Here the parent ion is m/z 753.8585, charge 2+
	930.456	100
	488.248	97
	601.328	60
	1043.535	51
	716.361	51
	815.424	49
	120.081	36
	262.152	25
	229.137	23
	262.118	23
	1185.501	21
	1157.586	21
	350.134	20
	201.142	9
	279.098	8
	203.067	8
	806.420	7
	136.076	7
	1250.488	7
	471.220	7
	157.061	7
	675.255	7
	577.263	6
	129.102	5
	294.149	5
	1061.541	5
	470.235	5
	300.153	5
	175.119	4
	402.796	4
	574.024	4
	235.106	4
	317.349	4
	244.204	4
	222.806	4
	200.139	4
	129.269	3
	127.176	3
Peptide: SDFNLDVDIPESR [almost certain, 99%]
Calculated monoisotopic mass: 1505.6998 Da; Share of listed intensity explained: 80%; Protein match: U6 small nuclear RNA (adenine-(43)-N(6))-methyltransferase (LOC113499038, A0A7E5W3T1); Residues: 61-73; Protein's organism: Trichoplusia ni; Precursor neutral mass: 1505.702 Da
Marked peaks: 930.456 y8, 488.248 y4, 601.328 y5, 1043.535 y9, 716.361 y6, 815.424 y7, 120.081 imm(F), 262.152 y2, 262.118 FN internal, 1157.586 y10, 350.134 b3, 203.067 b2, 471.220 y4-NH3, 675.255 b6-NH3, 577.263 b5, 470.235 y4-H2O, 175.119 y1

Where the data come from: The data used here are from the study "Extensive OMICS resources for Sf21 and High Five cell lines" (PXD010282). The study's record names Spodoptera frugiperda and Trichoplusia ni. Conditions of this sample: strain: High Five; material: cells; extract: tryptic peptides, high pH reversed-phase prefractionated; method: MaxQuant Andromeda peak list, HCD FTMS. Enzyme used for proteolysis: trypsin. Multiply charged fragments may be listed at their singly charged m/z, since the data were charge-deconvoluted.